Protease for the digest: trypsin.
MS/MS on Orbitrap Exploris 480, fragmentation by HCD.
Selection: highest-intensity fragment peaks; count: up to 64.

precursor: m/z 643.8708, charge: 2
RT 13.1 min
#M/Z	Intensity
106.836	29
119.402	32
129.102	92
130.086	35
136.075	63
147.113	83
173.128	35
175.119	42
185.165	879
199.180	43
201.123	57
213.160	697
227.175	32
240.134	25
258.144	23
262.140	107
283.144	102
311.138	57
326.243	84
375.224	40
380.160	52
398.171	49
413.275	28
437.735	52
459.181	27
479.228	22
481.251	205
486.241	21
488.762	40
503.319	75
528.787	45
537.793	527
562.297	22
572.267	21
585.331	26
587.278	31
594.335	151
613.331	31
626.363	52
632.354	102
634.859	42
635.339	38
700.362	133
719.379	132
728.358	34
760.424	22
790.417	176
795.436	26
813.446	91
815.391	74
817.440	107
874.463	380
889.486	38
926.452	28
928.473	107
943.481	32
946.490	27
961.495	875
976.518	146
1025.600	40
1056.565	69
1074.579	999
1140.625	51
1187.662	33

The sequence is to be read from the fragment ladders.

The precursor at m/z 643.8708, charge 2+, has a neutral mass of 1285.727 Da.

y series, C-terminal end first, starting from the mass of water plus a proton (19.018):
y1 147.113: +128.095 = K
y2 262.140: +115.027 = D
y3 375.224: +113.084 = L/I
y4 503.319: +128.095 = K
y6 760.424: +257.105 = a gap that may be A + W, or E + Q (this step gives no order)
y7 817.440: +57.016 = G
y8 874.463: +57.023 = G
y9 961.495: +87.032 = S
y10 1074.579: +113.084 = L/I
y11 1187.662: +113.083 = L/I
Subtract the last y ion from the whole peptide (MH+): 99.07 = V

b series, N-terminal residue first, counted from a proton (1.007):
b2 213.160: +212.153 = a gap that may be L/I + V (this step gives no order)
b3 326.243: +113.083 = L/I
b4 413.275: +87.032 = S
b ion 1025.600: +612.325 = a gap, left open
b ion 1140.625: +115.025 = D
Interval from the last b ion to the full peptide (MH+ less H2O): 128.10 = K

These steps get as far as VLLSGG(257.105 Da)KLDK, leaving the gaps open. Any L could be I.

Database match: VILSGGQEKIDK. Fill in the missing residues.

- QE: calculated 257.101, observed 257.105
Peptide mass: 1285.724 Da (calculated).

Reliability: confident
Annotation:
129.102: y1-H2O
130.086: y1-NH3
147.113: y1
173.128: internal-LS-CO
185.165: a2
199.180: internal-IL-CO
201.123: internal-LS
213.160: b2
227.175: internal-IL
240.134: internal-EK-H2O
258.144: internal-EK
262.140: y2
326.243: b3
375.224: y3
413.275: b4
437.735: y8++
481.251: y9++
503.319: y4
528.787: y10-H2O++
537.793: y10++
585.331: y11-H2O++
594.335: y11++
634.859: precursor-H2O++
760.424: y6
817.440: y7
874.463: y8
943.481: y9-H2O
961.495: y9
1025.600: b10
1056.565: y10-H2O
1074.579: y10
1140.625: b11
1187.662: y11